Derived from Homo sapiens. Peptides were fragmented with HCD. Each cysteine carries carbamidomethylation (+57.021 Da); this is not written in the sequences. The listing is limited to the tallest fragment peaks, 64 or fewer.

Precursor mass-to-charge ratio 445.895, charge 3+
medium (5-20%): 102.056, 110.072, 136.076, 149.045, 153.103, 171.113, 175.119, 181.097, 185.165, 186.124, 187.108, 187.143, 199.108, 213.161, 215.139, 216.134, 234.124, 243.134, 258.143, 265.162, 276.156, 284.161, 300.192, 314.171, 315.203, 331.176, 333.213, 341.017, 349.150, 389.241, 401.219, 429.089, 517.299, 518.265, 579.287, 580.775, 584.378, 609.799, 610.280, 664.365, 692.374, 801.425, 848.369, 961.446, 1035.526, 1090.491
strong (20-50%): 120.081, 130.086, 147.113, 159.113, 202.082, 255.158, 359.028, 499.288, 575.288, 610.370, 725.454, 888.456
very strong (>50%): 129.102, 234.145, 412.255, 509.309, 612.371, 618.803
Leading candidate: VSNFSHFQIEK
Match probability: 0.99
Modifications: none
Protein: Aldo-keto reductase family 1 member B10 (AKR1B10, O60218)
Protein's organism: Homo sapiens
Neutral mass: 1334.663 Da
Residues whose order the peaks leave open: none
Fragment ions: Imm-E = 102.06, Imm-H = 110.07, Imm-F = 120.08, y1-H2O = 129.10, y1-NH3 = 130.09, y1 = 147.11, a2 = 159.11, b2 = 187.11, y2-H2O = 258.14, y2 = 276.16, int. SNF = 349.15, y3 = 389.24, y6²⁺ = 401.22, y4-H2O = 499.29, y4 = 517.30, y8²⁺ = 518.27, y9²⁺ = 575.29, y10-H2O²⁺ = 609.80, y10²⁺ = 618.80, y5 = 664.37, y6 = 801.43, y7 = 888.46, y8 = 1035.53